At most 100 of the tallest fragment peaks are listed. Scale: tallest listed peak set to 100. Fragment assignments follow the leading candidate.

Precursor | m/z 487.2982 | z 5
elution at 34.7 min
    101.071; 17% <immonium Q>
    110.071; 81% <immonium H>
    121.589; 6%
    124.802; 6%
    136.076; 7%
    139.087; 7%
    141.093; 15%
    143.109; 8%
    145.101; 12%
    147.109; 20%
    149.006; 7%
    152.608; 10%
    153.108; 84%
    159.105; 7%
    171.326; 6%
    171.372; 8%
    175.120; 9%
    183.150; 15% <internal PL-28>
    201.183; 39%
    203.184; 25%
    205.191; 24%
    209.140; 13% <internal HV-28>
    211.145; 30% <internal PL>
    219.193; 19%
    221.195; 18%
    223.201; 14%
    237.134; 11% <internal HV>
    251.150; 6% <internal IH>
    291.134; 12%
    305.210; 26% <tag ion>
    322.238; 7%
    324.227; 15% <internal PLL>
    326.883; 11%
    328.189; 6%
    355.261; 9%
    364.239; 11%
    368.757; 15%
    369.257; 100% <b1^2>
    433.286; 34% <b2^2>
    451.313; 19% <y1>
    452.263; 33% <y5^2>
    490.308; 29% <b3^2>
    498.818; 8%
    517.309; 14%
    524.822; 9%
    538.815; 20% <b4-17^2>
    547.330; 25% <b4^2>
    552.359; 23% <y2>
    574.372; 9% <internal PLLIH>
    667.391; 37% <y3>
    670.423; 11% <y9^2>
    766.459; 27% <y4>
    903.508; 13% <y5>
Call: [iTRAQ8plex]-K[iTRAQ8plex]QNNPLLIHVDTK[iTRAQ8plex]
Est. probability: 0.99
Monoisotopic mass: 2431.4679 Da
Precursor error: -5.5 ppm
Explained intensity: 57%
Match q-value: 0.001
Precursor neutral mass: 2431.455 Da

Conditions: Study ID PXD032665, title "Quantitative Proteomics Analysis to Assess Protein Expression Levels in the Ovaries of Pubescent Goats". Source species: Capra hircus. The proteins were cleaved with trypsin. Instrument = Q Exactive HF.